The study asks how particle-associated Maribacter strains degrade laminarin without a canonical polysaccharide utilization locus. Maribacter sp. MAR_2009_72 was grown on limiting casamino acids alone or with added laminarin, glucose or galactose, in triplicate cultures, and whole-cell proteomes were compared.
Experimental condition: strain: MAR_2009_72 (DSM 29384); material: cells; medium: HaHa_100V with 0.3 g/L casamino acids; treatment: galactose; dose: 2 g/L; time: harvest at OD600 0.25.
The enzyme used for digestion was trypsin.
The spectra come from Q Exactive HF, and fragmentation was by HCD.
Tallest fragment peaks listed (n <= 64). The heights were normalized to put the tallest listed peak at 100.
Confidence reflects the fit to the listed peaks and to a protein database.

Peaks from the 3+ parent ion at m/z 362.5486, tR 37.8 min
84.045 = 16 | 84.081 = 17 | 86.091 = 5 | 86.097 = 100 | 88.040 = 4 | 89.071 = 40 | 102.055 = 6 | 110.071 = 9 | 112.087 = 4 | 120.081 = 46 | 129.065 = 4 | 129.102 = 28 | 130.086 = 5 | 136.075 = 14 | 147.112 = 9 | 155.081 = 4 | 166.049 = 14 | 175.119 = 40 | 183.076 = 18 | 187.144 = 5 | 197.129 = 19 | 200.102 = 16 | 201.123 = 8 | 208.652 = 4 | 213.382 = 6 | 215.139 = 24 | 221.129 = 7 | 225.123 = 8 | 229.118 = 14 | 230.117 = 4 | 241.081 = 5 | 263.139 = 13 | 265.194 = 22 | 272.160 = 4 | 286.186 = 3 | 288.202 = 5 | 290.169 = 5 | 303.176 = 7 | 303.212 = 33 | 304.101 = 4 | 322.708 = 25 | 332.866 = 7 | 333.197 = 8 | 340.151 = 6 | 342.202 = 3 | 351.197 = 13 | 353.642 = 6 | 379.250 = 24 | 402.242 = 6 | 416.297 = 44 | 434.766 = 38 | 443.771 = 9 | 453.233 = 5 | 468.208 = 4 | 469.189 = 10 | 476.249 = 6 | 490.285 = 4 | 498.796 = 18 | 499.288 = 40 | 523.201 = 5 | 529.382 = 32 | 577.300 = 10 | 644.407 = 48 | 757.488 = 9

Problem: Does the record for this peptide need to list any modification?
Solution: None to report.

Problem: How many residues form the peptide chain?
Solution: Residue count: 9.

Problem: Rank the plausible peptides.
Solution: AQELDLLKR (fairly high) or AQEIDLLKR (very low)
Mass alone cannot separate the I and L versions.

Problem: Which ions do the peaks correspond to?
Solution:
86.097  immonium L/I
644.407  y5
416.297  y3
175.119  y1
499.288  y8-NH3^2
434.766  y7-H2O^2
303.212  y2
529.382  y4
322.708  y5^2
379.250  y6^2
265.194  y4^2
183.076  b2-NH3
498.796  y8-H2O^2
84.081  immonium K-NH3
84.045  immonium E-H2O
200.102  b2
229.118  LD internal
443.771  y7^2
757.488  y6
201.123  LD-CO internal
102.055  immonium E
88.040  immonium D
112.087  immonium R-NH3
208.652  y3^2
286.186  y2-NH3
342.202  LDL internal

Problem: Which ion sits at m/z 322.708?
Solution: The signal at m/z 322.708 is annotated y5^2: the last 5 residues (DLLKR), charge 2+.

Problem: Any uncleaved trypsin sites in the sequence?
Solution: 1 found, after K8.

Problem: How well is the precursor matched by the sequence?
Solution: Against the calculated m/z of 362.5486, the error is -0.1 ppm.

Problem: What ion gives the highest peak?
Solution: The signal at m/z 86.097 corresponds to immonium L/I, namely the immonium ion of leucine or isoleucine.